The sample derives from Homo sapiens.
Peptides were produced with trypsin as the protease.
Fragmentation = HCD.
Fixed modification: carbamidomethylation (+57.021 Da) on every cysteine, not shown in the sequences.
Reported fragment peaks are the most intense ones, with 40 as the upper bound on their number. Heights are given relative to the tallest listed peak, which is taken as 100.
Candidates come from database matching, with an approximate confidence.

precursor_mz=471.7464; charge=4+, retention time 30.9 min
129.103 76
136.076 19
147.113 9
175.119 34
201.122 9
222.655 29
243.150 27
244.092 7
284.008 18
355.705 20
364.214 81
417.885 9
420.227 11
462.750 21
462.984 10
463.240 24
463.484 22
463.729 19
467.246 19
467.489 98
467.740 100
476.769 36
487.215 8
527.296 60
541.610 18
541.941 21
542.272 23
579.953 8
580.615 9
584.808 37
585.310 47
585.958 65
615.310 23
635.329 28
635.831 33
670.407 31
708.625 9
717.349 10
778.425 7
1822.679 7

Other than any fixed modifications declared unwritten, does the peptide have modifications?
Modifications to report: none.

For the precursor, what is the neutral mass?
M = (m/z − 1.00728) × 4 = 1882.956 Da.

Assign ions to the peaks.
175.119: y1; 222.655: y3^2; 355.705: y5^2; 420.227: y6^2; 476.769: y7^2; 527.296: y8^2; 584.808: y9^2; 635.329: y10^2; 585.958: y14^3; 487.215: b4; 615.310: b5; 467.246: precursor-18^4; 467.489: precursor-17^4; 244.092: int. DQ; 467.740: precursor-17^4 M+1; 585.310: y9^2 M+1; 635.831: y10^2 M+1

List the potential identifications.
KDQDKTDTLEHELRR, 0.99

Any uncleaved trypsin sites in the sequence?
3 in total, after K1, K5 and R14.